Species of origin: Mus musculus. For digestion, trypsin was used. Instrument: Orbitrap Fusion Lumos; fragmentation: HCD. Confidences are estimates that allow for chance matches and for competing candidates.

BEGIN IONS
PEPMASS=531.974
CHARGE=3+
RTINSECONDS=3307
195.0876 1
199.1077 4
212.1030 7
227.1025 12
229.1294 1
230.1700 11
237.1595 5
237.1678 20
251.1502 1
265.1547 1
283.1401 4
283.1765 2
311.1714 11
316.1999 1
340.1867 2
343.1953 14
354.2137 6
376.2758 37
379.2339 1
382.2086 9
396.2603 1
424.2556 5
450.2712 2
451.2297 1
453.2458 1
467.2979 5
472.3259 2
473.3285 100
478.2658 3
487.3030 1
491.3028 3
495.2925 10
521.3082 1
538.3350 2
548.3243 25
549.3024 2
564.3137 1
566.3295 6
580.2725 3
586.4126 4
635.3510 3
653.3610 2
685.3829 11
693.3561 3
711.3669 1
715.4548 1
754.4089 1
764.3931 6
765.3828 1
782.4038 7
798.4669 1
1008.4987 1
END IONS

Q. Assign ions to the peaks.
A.
* 376.2758 = y1+ +K[TMT6plex]
* 473.3285 = y2+ +P
* 237.1678 = y2++
* 586.4126 = y3+ +I
* 715.4548 = y4+ +E
* 283.1401 = b3+ +APN
* 382.2086 = b4+ +V
* 495.2925 = b5+ +L
* 566.3295 = b6+ +A
* 653.3610 = b7+ +S
* 782.4038 = b8+ +E
* 1008.4987 = b10+ +PE
* 478.2658 = b5-NH3+
* 548.3243 = b6-H2O+
* 549.3024 = b6-NH3+
* 635.3510 = b7-H2O+
* 764.3931 = b8-H2O+
* 765.3828 = b8-NH3+
* 354.2137 = a4+
* 467.2979 = a5+
* 538.3350 = a6+
* 754.4089 = a8+
* 199.1077 = internal EP-CO
* 212.1030 = internal PN
* 227.1025 = internal EP
* 311.1714 = internal PNV
* 340.1867 = internal PEI
* 424.2556 = internal PNVL
* 230.1700 = whole tag

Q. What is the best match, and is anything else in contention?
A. APNVLASEPEIPK[TMT6plex] (prob. 0.99)